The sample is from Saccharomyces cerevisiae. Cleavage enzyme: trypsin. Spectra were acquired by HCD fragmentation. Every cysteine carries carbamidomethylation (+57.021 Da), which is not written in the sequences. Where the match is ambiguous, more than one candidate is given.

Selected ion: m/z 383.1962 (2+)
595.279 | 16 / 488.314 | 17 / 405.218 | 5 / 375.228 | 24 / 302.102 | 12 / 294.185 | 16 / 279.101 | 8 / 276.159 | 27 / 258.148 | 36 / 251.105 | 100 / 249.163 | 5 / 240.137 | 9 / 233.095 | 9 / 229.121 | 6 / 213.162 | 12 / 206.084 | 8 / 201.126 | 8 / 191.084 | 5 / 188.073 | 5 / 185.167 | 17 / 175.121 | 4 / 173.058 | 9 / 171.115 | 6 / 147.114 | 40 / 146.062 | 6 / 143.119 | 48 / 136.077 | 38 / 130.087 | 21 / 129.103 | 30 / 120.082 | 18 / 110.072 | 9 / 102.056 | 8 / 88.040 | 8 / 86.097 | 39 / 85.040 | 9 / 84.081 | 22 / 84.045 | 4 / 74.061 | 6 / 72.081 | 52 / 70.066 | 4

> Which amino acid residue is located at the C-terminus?
Lysine, i.e. K.

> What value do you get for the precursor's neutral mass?
In daltons, 764.378, from (m/z − 1.00728) × 2.

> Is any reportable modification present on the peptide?
None to report.

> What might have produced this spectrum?
1. AVGDEFK [fairly confident]

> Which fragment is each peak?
{"imm. V": 72.08, "imm. E-18": 84.05, "imm. K-17": 84.08, "imm. D": 88.04, "imm. E": 102.06, "imm. F": 120.08, "y1-18": 129.10, "y1-17": 130.09, "a2": 143.12, "y1": 147.11, "b2": 171.12, "y2": 294.19, "y3-18": 405.22, "y5": 595.28}

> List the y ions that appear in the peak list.
y1, y2 and y5.

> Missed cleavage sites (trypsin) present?
None were missed.

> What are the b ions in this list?
b2.